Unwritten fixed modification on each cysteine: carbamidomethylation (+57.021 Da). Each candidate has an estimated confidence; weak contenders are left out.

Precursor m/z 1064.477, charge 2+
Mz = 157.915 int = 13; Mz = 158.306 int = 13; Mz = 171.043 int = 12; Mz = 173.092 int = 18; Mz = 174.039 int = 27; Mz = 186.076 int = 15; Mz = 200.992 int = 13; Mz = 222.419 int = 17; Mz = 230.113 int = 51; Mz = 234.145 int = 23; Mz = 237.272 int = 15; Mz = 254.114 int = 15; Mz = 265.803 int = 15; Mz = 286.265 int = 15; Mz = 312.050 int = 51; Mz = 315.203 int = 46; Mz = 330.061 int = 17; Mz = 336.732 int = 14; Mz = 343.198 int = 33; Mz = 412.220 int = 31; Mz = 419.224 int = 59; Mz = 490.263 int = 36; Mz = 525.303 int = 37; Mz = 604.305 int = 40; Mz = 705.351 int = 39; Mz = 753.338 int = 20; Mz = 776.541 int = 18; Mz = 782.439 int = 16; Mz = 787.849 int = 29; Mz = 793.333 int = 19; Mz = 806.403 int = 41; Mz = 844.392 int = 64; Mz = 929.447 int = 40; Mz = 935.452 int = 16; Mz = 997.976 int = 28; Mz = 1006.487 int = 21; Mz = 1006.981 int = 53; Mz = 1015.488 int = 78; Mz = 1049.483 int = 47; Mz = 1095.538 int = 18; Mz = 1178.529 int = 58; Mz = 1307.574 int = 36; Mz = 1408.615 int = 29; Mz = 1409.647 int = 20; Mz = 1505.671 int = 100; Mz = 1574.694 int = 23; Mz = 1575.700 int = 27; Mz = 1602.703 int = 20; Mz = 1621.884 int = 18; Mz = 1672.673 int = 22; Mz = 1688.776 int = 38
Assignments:
234.145 → y(2)
419.224 → y(4)
490.263 → y(5)
604.305 → y(6)
705.351 → y(7)
806.403 → y(8)
935.452 → y(9)
1049.483 → y(10)
1178.529 → y(11)
1307.574 → y(12)
1408.615 → y(13)
1505.671 → y(14)
753.338 → y(14)++
1672.673 → y(15)
173.092 → b(2)
230.113 → b(3)
343.198 → b(4)
1574.694 → y(15)-H3PO4
787.849 → y(15)-H3PO4++
844.392 → y(16)-H3PO4++
929.447 → y(18)-H3PO4++
525.303 → b(6)-H3PO4
1095.538 → b(11)-H3PO4
315.203 → a(4)
1015.488 → parent-H3PO4++
1575.700 → y(15)-H3PO4 13C
Top candidate: TAGLLS[Phospho]PTEENETTNAGQSK, 0.99
Formula: C83H139N24O39P | Calculated monoisotopic mass: 2126.9369 Da | Intensity explained: 66% | Bonds covered: 16 of 19 | Precursor neutral mass: 2126.939 Da

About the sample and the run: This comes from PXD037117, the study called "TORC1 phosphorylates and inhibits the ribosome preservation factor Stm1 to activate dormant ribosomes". The study covers Saccharomyces cerevisiae and Homo sapiens. Experimental condition: extract: phosphopeptides (Fe(III)-IMAC enrichment). These spectra were measured on Orbitrap Fusion Lumos.